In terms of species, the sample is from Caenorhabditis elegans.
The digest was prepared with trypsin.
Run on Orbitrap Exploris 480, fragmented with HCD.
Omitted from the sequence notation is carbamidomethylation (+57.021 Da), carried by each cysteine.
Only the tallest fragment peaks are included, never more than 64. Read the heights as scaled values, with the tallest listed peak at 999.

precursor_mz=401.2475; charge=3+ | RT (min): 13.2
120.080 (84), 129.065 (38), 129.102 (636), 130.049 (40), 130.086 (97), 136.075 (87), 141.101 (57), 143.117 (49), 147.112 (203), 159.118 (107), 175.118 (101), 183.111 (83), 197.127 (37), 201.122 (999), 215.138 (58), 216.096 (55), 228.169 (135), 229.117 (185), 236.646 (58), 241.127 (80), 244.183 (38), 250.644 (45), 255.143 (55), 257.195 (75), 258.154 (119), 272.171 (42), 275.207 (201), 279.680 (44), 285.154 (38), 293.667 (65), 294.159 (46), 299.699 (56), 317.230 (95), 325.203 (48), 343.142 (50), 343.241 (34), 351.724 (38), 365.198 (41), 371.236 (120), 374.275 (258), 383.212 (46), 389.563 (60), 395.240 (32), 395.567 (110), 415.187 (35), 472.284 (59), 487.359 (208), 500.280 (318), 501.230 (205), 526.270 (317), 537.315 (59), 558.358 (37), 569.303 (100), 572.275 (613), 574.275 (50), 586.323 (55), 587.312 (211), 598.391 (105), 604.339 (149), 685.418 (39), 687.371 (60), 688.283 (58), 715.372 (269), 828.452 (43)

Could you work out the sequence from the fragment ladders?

From precursor m/z 401.2475 and charge 3+, the neutral mass comes to 1200.721 Da.

y fragments, read from the C-terminus, starting with one water and one proton (19.018):
y1 147.112: +128.094 = K
y2 275.207: +128.095 = K
y3 374.275: +99.068 = V
y4 487.359: +113.084 = L/I
Delta mass, final y ion to intact peptide (MH+): 714.37 = an unresolved gap

b series from the N-terminal end, starting value H+ (1.007):
b2 258.154: +257.147 = a gap (could be E + K, or R + T, in either order)
b3 371.236: +113.082 = L/I
b4 500.280: +129.044 = E
b5 587.312: +87.032 = S
b6 715.372: +128.060 = Q
b7 828.452: +113.080 = L/I
Difference between MH+ less water and the last b ion: 355.27 = an unresolved gap

Together the steps give [gap 257.147]LESQLVKK, with each open stretch written as its mass. I and L are not distinguished.

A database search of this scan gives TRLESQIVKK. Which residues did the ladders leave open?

257.147 = TR (calculated 257.149)
Calculated mass 1200.719 Da; observed 1200.721 Da.

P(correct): 99%
Ion assignments: 129.102 is y(1)-H2O+, 130.086 is y(1)-NH3+, 147.112 is y(1)+, 241.127 is b(2)-NH3+, 244.183 is y(4)++, 250.644 is b(4)++, 257.195 is y(2)-H2O+, 258.154 is b(2)+, 275.207 is y(2)+, 285.154 is b(5)-H2O++, 294.159 is b(5)++, 299.699 is y(5)-NH3++, 343.241 is a(3)+, 351.724 is y(6)++, 371.236 is b(3)+, 374.275 is y(3)+, 395.240 is precursor-H2O+++, 395.567 is precursor-NH3+++, 472.284 is a(4)+, 487.359 is y(4)+, 500.280 is b(4)+, 569.303 is b(5)-H2O+, 587.312 is b(5)+, 598.391 is y(5)-NH3+, 685.418 is y(6)-NH3+, 687.371 is a(6)+, 715.372 is b(6)+, 828.452 is b(7)+